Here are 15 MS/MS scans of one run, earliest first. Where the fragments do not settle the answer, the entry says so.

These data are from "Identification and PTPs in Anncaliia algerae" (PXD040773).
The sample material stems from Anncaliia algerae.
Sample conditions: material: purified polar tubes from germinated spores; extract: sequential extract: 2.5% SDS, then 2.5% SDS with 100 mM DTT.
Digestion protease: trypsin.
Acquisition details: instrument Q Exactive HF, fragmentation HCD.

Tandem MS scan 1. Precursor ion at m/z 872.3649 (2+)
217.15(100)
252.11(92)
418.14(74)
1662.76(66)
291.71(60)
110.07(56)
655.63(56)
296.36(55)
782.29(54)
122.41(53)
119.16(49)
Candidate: HNPENEMNNTEGTEK, 60%
Peak labels:
* 110.07 = immonium H
* 252.11 = b2

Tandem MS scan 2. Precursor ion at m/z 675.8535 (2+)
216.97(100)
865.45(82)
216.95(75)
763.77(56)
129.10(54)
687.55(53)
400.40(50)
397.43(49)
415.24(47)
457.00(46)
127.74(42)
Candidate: KDKNPYESTIR, 60%
Peak labels:
* 865.45 = y7

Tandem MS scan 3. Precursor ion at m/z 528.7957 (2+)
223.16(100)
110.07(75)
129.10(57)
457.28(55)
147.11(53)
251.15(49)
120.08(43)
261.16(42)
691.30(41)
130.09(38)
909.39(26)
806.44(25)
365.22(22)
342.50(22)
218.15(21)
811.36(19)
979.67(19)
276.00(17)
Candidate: HIYSVPVGGK, 90%
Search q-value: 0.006; Order not fixed by the main ion series: H1-I2, Y3-V5, P6-V7
Peak labels:
* 110.07 = immonium H
* 129.10 = y1-H2O
* 130.09 = y1-NH3
* 147.11 = y1
* 223.16 = a2
* 251.15 = b2
* 261.16 = y3
* 457.28 = y5
* 806.44 = y8

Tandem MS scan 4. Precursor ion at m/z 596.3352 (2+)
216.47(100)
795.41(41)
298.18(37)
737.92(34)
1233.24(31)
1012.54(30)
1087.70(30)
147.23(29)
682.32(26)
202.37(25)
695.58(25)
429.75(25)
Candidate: SPLVLDYEKK, 60%
Peak labels:
* 298.18 = b3
* 795.41 = y6

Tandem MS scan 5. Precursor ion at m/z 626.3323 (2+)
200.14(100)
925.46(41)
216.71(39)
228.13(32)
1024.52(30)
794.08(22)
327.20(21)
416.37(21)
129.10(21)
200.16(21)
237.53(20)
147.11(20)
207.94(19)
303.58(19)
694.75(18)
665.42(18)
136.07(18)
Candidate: NLVSGVSVYGEK, 90%
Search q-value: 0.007; Order not fixed by the main ion series: N1-L2, S4-E11
Peak labels:
* 129.10 = y1-H2O
* 136.07 = immonium Y
* 147.11 = y1
* 200.14 = a2
* 228.13 = b2
* 327.20 = b3
* 925.46 = y9
* 1024.52 = y10

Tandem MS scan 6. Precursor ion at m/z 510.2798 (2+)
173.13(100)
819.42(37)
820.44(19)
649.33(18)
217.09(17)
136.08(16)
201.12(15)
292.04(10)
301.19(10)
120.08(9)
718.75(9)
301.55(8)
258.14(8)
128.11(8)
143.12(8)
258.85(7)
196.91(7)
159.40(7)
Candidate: SIGISNFGPK, 90%
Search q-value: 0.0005; Order not fixed by the main ion series: S1-I2, S5-F7, G8-K10
Peak labels:
* 120.08 = immonium F
* 173.13 = a2
* 201.12 = b2
* 258.14 = b3
* 301.19 = y3
* 649.33 = y6

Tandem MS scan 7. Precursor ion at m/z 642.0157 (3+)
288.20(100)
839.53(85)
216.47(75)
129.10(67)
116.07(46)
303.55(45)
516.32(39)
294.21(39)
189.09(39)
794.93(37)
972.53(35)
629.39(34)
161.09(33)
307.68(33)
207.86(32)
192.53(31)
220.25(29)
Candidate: STPKPSAC[Carbamidomethyl]QQPLLIDLR, 90%
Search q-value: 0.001; Order not fixed by the main ion series: S1-T2, P3-Q10, P11-L12, I14-D15, L16-R17
Peak labels:
* 161.09 = a2
* 189.09 = b2
* 288.20 = y2
* 516.32 = y4
* 629.39 = y5
* 839.53 = y7

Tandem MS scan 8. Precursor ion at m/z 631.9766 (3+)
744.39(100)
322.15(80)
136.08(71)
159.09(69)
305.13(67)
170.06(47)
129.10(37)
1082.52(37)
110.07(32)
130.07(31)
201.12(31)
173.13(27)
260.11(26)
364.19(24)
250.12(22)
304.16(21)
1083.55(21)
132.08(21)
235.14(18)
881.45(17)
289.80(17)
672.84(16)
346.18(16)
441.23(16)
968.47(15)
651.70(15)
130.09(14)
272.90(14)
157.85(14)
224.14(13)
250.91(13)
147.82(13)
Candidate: WYSIYVNSHPTLEER, 90%
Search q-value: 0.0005; Order not fixed by the main ion series: W1-I4, Y5-V6, P10-E13, E14-R15
Peak labels:
* 110.07 = immonium H
* 136.08 = immonium Y
* 159.09 = immonium W
* 173.13 = int(SI-CO)
* 201.12 = int(SI)
* 304.16 = y2
* 322.15 = a2
* 364.19 = y6-NH3^2+
* 441.23 = y7^2+
* 672.84 = y11^2+
* 744.39 = y6
* 881.45 = y7
* 968.47 = y8
* 1082.52 = y9

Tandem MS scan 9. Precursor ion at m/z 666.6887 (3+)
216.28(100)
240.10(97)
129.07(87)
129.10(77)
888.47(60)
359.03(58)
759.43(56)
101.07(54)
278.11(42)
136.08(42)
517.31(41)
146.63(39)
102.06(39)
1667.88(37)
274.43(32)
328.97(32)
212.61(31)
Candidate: QQEELQQLIEIENQKK, 60%
Peak labels:
* 101.07 = a1
* 102.06 = immonium E
* 129.10 = y1-H2O
* 240.10 = b2-NH3
* 517.31 = y4
* 759.43 = y6
* 888.47 = y7

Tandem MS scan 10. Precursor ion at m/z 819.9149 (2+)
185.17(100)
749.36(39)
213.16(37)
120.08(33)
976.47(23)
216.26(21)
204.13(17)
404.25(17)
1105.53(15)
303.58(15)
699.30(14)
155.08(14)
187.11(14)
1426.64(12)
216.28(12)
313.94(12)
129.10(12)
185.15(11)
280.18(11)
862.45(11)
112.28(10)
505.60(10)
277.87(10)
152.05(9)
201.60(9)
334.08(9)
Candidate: IVSSFENLTEDSLGK, 90%
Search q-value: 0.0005; Order not fixed by the main ion series: I1-V2, S3-F5, E6-N7, T9-D11, S12-L13, G14-K15
Peak labels:
* 120.08 = immonium F
* 129.10 = y1-H2O
* 185.17 = a2
* 187.11 = y2-NH3
* 204.13 = y2
* 213.16 = b2
* 404.25 = y4
* 749.36 = y7
* 862.45 = y8
* 1105.53 = y10
* 1426.64 = y13

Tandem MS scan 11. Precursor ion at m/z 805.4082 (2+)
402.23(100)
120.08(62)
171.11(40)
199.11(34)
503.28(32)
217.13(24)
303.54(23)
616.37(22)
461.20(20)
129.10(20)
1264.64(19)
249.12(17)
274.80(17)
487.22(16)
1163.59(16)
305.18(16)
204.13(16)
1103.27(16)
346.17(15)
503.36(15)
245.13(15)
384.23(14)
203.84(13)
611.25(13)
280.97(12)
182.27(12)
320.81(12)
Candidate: TPFTDFGEVITPTGK, 99%
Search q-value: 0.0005; Order not fixed by the main ion series: T1-P2, D5-V9, G14-K15
Peak labels:
* 120.08 = immonium F
* 129.10 = y1-H2O
* 171.11 = a2
* 199.11 = b2
* 204.13 = y2
* 217.13 = int(PF-CO)
* 245.13 = int(PF)
* 249.12 = int(FT)
* 305.18 = y3
* 346.17 = b3
* 384.23 = y4-H2O
* 402.23 = y4
* 461.20 = int(PFTD)
* 503.28 = y5
* 616.37 = y6
* 1163.59 = y11
* 1264.64 = y12

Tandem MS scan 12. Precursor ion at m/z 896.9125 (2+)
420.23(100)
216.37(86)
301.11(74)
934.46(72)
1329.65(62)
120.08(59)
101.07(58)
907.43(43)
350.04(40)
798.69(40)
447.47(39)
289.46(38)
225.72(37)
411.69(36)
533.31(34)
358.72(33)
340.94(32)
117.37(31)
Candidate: GDQYFTFGDTQIC[Carbamidomethyl]LK, 90%
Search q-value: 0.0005; Order not fixed by the main ion series: G1-Q3, F5-F7, G8-Q11, C13-K15
Peak labels:
* 101.07 = immonium Q
* 120.08 = immonium F
* 301.11 = b3
* 420.23 = y3
* 533.31 = y4
* 934.46 = y8
* 1329.65 = y11

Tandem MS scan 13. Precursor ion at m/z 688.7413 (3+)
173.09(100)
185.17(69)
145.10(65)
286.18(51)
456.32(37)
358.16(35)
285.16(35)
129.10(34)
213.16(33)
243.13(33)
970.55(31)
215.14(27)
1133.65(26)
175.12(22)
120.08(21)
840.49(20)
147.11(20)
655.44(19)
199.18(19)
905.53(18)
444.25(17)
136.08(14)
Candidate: TALVNGLAQLIAEDKAPVLK, 90%
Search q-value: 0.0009; Order not fixed by the main ion series: T1-A2, N5-I11, A12-D14, K15-A16, P17-L19
Peak labels:
* 129.10 = y1-H2O
* 145.10 = a2
* 147.11 = y1
* 173.09 = b2
* 185.17 = int(LV-CO)
* 213.16 = int(LV)
* 285.16 = int(NGL)
* 286.18 = b3
* 456.32 = y4
* 655.44 = y6
* 840.49 = y16^2+
* 970.55 = y9

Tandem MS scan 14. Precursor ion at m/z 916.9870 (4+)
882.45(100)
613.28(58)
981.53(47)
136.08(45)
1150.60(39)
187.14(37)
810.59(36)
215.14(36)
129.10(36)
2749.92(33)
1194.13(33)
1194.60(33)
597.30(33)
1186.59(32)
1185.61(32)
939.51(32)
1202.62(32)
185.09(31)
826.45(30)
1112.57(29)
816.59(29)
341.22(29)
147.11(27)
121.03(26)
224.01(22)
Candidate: LINRPTMLIGADVSHPGIGDLESPSIVGIVSSYEK, 90%
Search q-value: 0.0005; Order not fixed by the main ion series: L1-N3, R4-M7, L8-D12, V13-E22, P24-I26, G28-V30, S31-E34
Peak labels:
* 129.10 = y1-H2O
* 136.08 = immonium Y
* 147.11 = y1
* 185.09 = int(SP)
* 341.22 = b3
* 613.28 = y5
* 826.45 = b7
* 882.45 = y8
* 981.53 = y9
* 1150.60 = b22^2+
* 1185.61 = y23^2+
* 1194.13 = b23^2+

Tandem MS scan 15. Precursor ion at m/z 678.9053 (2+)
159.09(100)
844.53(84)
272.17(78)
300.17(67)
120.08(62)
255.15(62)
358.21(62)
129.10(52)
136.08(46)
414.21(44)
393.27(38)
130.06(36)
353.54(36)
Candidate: WLNVPFIIVAGK, 90%
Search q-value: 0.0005; Order not fixed by the main ion series: W1-L2, P5-K12
Peak labels:
* 120.08 = immonium F
* 129.10 = y1-H2O
* 159.09 = immonium W
* 272.17 = a2
* 300.17 = b2
* 358.21 = int(PFI)
* 414.21 = b3
* 844.53 = y8